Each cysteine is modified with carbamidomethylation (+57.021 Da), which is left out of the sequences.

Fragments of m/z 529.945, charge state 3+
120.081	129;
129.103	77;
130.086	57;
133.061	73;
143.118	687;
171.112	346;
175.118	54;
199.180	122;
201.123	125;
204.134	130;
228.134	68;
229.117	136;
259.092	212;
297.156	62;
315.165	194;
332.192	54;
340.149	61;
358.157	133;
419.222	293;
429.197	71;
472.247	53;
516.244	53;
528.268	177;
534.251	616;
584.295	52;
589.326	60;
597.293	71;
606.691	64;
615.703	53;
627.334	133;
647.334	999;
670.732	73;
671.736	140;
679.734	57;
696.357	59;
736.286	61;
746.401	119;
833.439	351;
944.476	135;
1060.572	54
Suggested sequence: GLEEVVQSVIDSQGK
Confidence: 99%
Formula: C67H114N18O26; Share of listed intensity explained: 80%; Protein: Transcriptional repressor p66-beta (GATAD2B, Q8WXI9); Neutral mass: 1586.813 Da; Stretches of unproven order: G1-L2, G14-K15
Explained peaks:
ion	m/z
y1-H2O	129.103
y1-NH3	130.086
a2	143.118
b2	171.112
int. EV-CO	201.123
y2	204.134
int. VQ	228.134
int. EV	229.117
int. EE	259.092
y3-NH3	315.165
y3	332.192
int. EEV-H2O	340.149
int. EEV	358.157
y4	419.222
b4	429.197
y9-H2O++	472.247
y5-H2O	516.244
b5	528.268
y5	534.251
b6	627.334
y6	647.334
y7	746.401
y8	833.439

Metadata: Sample organism: Homo sapiens. The sample: strain: K562; treatment: none (nuclear proteome); extract: nuclear extract, FASP digest; method: label-free, SAX fractionation; fraction: SAX pH 3. The technique used to fragment the peptides was HCD.